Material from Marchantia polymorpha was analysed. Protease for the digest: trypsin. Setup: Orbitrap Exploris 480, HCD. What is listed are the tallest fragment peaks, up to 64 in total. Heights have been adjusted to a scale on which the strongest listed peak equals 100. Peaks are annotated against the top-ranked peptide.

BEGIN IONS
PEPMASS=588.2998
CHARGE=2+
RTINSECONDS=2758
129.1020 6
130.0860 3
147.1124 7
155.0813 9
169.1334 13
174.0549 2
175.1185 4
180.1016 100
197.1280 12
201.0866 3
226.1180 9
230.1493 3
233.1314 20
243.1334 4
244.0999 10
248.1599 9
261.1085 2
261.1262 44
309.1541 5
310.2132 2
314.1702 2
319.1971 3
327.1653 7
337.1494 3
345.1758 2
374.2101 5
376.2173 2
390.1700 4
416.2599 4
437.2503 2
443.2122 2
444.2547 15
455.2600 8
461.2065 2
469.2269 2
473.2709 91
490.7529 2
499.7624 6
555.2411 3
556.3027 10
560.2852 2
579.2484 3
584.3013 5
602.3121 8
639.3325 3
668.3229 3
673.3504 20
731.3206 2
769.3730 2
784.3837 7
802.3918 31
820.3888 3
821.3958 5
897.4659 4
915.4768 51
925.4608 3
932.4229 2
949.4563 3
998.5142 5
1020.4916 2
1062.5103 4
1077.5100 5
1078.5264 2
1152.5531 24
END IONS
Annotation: 147.1124: y(1); 248.1599: y(2); 319.1971: y(3); 376.2173: y(4); 473.2709: y(5); 602.3121: y(6); 673.3504: y(7); 802.3918: y(8); 915.4768: y(9); 1062.5103: y(10); 261.1262: b(2); 374.2101: b(3); 129.1020: y(1)-H2O; 130.0860: y(1)-NH3; 230.1493: y(2)-H2O; 455.2600: y(5)-H2O; 584.3013: y(6)-H2O; 784.3837: y(8)-H2O; 897.4659: y(9)-H2O; 998.5142: y(10)-CH4SO; 197.1280: b(2)-CH4SO; 310.2132: b(3)-CH4SO; 639.3325: b(6)-CH4SO; 233.1314: a(2); 556.3027: parent-CH4SO²⁺; 155.0813: internal PG; 201.0866: internal EA; 226.1180: internal PGA; 243.1334: internal IE; 314.1702: internal IEA; 327.1653: internal PGAT; 390.1700: internal M[Oxidation]IE; 443.2122: internal IEAE; 461.2065: internal M[Oxidation]IEA
Assignment: IM[Oxidation]IEAEPGATK
Confidence: very high, 99%
PTMs: oxidation on M2
Elemental formula: C50H86N12O18S
Precursor mass error: -4.5 ppm
Bonds covered: 10 of 10
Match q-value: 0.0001
Order taken from the database: none